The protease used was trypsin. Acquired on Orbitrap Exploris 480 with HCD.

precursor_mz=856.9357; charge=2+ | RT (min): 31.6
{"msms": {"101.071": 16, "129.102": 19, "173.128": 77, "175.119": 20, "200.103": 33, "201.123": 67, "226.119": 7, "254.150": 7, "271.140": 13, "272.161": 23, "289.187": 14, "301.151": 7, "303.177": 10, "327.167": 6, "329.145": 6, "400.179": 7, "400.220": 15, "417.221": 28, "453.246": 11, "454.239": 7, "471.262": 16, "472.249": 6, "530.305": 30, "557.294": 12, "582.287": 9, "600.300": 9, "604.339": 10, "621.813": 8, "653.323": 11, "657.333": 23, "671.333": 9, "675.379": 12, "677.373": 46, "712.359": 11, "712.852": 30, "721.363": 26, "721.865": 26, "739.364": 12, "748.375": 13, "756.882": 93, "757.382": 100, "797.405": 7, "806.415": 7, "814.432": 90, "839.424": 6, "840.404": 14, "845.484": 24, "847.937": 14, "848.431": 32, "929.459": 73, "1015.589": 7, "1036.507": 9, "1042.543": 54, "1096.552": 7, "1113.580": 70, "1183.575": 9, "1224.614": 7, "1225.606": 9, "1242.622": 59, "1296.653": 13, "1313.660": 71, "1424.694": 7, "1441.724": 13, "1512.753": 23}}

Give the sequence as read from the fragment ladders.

Precursor: m/z 856.9357; charge: 2+; neutral mass: 1711.857 Da.

For the y series, read from the C-terminus and start from water plus a proton (19.018):
y1 175.119: +156.101 = R
y2 303.177: +128.058 = Q
y3 417.221: +114.044 = N
y4 530.305: +113.084 = L/I
y5 677.373: +147.068 = F
y6 814.432: +137.059 = H
y7 929.459: +115.027 = D
y8 1042.543: +113.084 = L/I
y9 1113.580: +71.037 = A
y10 1242.622: +129.042 = E
y11 1313.660: +71.038 = A
y12 1441.724: +128.064 = Q
y13 1512.753: +71.029 = A
Step from the last y ion to MH+: 200.11 = a gap that fits L/I + S, or T + V (order open)

b series (read from the N-terminus; start 1.007, a proton):
b2 201.123: +200.116 = a gap that fits L/I + S, or T + V (order open)
b3 272.161: +71.038 = A
b4 400.220: +128.059 = Q
b5 471.262: +71.042 = A
b6 600.300: +129.038 = E
b7 671.333: +71.033 = A
b? 1036.507: +365.174 = a stretch that the mass alone does not identify
b? 1183.575: +147.068 = F
b? 1296.653: +113.078 = L/I
The whole peptide (MH+ - H2O) lies 398.20 above the last b ion, matching a stretch that the mass alone does not identify

Reading, N- to C-terminus: <gap 200.116>AQAEALDHFLNQR (unresolved stretches are given as masses). I and L are not distinguished.

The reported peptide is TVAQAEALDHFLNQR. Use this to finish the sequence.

200.116 = TV (calculated 200.116)
Calculated mass 1711.864 Da; observed 1711.857 Da.

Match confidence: 90%
Annotated peaks:
101.071	imm(Q)
173.128	a2
175.119	y1
200.103	internal AQ
201.123	b2
254.150	b3-H2O
271.140	internal AQA
272.161	b3
303.177	y2
329.145	internal QAE
400.220	b4
417.221	y3
453.246	b5-H2O
471.262	b5
530.305	y4
557.294	y9²⁺
582.287	b6-H2O
600.300	b6
621.813	y10²⁺
653.323	b7-H2O
657.333	y11²⁺
671.333	b7
677.373	y5
712.359	y12-H2O²⁺
712.852	y12-NH3²⁺
721.363	y12²⁺
721.865	y12²⁺ isotope
748.375	y13-NH3²⁺
756.882	y13²⁺
757.382	y13²⁺ isotope
797.405	y6-NH3
806.415	y14²⁺
814.432	y6
847.937	parent-H2O²⁺
848.431	parent-NH3²⁺
929.459	y7
1036.507	b10
1042.543	y8
1096.552	y9-NH3
1113.580	y9
1183.575	b11
1224.614	y10-H2O
1225.606	y10-NH3
1242.622	y10
1296.653	b12
1313.660	y11
1424.694	y12-NH3
1441.724	y12
1512.753	y13
Apparently also in the isolation window: LKPDSVIIEPTSGNTGIGLAAVATSR/3 at m/z 856.48, with y6 604.339, y7 675.379, y9 845.484, y11 1015.589